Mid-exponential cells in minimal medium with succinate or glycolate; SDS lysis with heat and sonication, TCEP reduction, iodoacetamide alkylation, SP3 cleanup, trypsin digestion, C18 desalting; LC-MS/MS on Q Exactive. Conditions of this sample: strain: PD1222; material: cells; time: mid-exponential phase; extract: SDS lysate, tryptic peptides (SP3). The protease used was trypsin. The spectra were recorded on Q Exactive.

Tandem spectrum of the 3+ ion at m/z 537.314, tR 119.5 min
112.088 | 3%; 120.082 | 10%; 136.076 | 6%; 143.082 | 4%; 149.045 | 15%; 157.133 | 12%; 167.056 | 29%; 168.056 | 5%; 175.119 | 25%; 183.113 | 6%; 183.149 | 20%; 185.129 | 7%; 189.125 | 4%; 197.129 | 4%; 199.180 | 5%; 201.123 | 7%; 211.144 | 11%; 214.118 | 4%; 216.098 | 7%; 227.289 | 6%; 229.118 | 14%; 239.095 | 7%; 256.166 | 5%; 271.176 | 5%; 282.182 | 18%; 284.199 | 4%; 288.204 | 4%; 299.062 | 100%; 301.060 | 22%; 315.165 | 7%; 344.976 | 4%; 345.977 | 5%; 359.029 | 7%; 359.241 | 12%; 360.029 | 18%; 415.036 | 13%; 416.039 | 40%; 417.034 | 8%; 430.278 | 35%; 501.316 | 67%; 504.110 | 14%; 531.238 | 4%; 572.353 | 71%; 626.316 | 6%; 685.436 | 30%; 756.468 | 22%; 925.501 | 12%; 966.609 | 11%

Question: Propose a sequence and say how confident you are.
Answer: IDSQVTPLALAAAALR - 0.99

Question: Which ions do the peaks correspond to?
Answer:
112.088	imm(R-NH3)
143.082	int AA
157.133	int LA-CO
175.119	y1
183.149	int PL-CO
185.129	int LA
201.123	a2
211.144	int PL
214.118	int AAA
216.098	int SQ
229.118	b2
256.166	int ALA
271.176	y2-NH3
282.182	int PLA
288.204	y2
315.165	int SQV
359.241	y3
430.278	y4
501.316	y5
572.353	y6
626.316	b6-H2O
685.436	y7
756.468	y8
925.501	b9
966.609	y10

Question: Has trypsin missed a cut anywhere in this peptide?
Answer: No site was missed.

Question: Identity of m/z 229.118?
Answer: Ion: b2. m/z: 229.118. Corresponds to the first 2 residues (ID), charge 1+.

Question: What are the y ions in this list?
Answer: y1, y2, y3, y4, y5, y6, y7, y8 and y10.

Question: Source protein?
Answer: NUDIX hydrolase (Pden_3980, A1B952), residues 86 to 101.